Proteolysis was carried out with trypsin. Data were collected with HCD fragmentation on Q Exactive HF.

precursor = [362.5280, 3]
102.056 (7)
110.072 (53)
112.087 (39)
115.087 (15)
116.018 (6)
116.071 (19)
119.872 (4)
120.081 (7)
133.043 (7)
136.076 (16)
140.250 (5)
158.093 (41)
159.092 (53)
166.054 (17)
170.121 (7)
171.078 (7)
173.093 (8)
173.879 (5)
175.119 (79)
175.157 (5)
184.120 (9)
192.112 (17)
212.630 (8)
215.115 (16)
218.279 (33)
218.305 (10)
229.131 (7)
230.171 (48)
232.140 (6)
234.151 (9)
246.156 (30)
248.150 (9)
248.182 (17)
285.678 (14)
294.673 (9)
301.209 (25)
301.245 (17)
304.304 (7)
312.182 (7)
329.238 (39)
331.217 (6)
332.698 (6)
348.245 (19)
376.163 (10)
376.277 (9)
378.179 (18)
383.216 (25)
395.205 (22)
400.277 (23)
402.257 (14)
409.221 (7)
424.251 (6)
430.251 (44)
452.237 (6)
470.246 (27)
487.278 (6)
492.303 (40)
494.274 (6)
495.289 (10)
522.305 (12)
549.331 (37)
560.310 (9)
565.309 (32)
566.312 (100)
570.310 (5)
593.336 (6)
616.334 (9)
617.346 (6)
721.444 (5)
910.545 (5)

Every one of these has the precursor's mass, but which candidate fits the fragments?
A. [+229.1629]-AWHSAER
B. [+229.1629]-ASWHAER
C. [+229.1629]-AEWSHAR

Answer: C
Matched b and y ions stand at 3 for A, 2 for B and 8 for C.

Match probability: 99%
What each peak is:
immonium E: 102.056
immonium H: 110.072
immonium R-NH3: 112.087
y1-NH3: 158.093
immonium W: 159.092
y1: 175.119
y3²⁺: 192.112
y2-NH3: 229.131
intact tag: 230.171
y2: 246.156
b1: 301.209
y3: 383.216
a2: 402.257
b2: 430.251
y4-H2O: 452.237
y4: 470.246
b3: 616.334